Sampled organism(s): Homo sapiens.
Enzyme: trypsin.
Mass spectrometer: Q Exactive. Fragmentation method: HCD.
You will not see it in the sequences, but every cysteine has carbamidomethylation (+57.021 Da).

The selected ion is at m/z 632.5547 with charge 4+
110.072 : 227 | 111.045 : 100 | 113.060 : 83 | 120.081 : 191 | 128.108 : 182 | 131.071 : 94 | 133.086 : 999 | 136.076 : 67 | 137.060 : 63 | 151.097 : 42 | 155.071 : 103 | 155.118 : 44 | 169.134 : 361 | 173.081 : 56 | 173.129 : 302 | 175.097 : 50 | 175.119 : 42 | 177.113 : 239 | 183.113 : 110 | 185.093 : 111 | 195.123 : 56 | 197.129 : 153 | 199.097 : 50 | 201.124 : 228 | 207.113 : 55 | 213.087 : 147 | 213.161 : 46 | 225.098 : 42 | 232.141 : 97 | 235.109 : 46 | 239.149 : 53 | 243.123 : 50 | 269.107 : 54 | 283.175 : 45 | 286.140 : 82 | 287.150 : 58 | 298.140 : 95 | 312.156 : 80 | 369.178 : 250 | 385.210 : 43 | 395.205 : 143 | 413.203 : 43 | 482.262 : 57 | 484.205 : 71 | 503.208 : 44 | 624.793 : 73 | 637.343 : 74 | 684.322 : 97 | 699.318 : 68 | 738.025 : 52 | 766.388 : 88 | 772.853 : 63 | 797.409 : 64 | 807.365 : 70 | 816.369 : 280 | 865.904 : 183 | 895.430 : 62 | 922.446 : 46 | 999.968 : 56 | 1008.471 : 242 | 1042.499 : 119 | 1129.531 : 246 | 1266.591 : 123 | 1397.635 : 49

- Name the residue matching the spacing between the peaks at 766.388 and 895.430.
  The observed gap, 129.042, agrees with the residue mass of glutamate (E), 129.043.

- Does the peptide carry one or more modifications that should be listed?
  Yes. Modification list: a diglycine remnant of ubiquitin on K18.

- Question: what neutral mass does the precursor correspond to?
  2526.190 Da [(m/z − 1.00728) × 4].

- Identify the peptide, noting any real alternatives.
  VTDPVGDIVSFMHSFEEK[+114.0429]YGR (0.99)

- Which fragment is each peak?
  - y1, 175.119
- y2, 232.141
- y3, 395.205
- y4, 637.343
- y5, 766.388
- y6, 895.430
- y7, 1042.499
- y8, 1129.531
- y9, 1266.591
- y10, 1397.635
- y10^2, 699.318
- y11^2, 772.853
- y12^2, 816.369
- y13^2, 865.904
- y14^2, 922.446
- y16^2, 1008.471
- y18^3, 738.025
- b2, 201.124
- b4, 413.203
- b7, 684.322
- b8, 797.409
- y9-H2O^2, 624.793
- y12-H2O^2, 807.365
- b2-H2O, 183.113
- b3-H2O, 298.140
- a2, 173.129
- a4, 385.210
- int PV-CO, 169.134
- int DP-CO, 185.093
- int PV, 197.129
- int SF-CO, 207.113
- int DP, 213.087
- int IV, 213.161
- int HS, 225.098
- int SF, 235.109
- int MH, 269.107
- int GDI, 286.140
- int DPV, 312.156
- int DPVG, 369.178
- int PVGDI, 482.262
- int SFMH, 503.208
- imm(H), 110.072
- imm(F), 120.081
- imm(Y), 136.076

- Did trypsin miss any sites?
  No site was missed.

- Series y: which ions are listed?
  y1, y2, y3, y4, y5, y6, y7, y8, y9, y10, y11, y12, y13, y14, y16 and y18.

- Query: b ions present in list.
  b2, b4, b7 and b8.